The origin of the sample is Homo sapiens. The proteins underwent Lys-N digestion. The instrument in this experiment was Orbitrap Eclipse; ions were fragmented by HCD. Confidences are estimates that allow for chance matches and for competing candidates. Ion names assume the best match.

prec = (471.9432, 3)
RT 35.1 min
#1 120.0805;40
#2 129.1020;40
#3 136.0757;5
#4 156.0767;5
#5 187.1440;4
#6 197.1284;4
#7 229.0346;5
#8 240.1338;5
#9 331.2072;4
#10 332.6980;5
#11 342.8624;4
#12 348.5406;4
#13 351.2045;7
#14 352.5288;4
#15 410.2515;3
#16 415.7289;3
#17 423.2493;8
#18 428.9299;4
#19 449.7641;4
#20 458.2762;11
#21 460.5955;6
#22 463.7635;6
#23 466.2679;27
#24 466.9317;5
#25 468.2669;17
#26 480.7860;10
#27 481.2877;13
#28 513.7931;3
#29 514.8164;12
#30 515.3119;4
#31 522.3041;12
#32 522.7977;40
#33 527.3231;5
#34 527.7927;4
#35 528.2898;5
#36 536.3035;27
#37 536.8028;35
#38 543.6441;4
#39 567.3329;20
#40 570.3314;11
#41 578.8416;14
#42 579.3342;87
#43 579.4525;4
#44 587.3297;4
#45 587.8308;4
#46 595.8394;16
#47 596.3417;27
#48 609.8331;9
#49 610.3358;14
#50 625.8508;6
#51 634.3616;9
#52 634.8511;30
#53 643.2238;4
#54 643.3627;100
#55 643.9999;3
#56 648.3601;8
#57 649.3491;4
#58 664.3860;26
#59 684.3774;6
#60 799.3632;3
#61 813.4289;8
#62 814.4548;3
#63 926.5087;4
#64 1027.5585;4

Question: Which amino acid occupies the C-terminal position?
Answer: E, that is, glutamate.

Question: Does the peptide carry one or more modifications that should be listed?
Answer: Nope.

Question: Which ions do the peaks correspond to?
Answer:
y5^2 351.2045
y6^2 415.7289
y8^2 522.7977
y9^2 579.3342
y10^2 643.3627
y5-NH3 684.3774
y6-NH3 813.4289
y7-NH3 926.5087
y7-NH3^2 463.7635
y8-NH3 1027.5585
y8-H2O^2 513.7931
y9-H2O^2 570.3314
y10-H2O^2 634.3616
y10-NH3^2 634.8511
b2-NH3 240.1338
b2-H2O^2 120.0805
p-NH3^3 466.2679

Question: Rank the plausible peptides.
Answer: KQLTLEQLRRE
Confidence: 0.99
Competing matches: none found

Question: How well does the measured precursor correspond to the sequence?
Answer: With a calculated m/z of 471.9439, the error comes to -1.5 ppm.

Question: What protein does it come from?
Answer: Coiled-coil domain-containing protein 6 (CCDC6, Q16204), residues 188 to 198.

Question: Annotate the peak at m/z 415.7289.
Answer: m/z: 415.7289 | Ion: y6^2 | Description: the last 6 residues (EQLRRE), charge 2+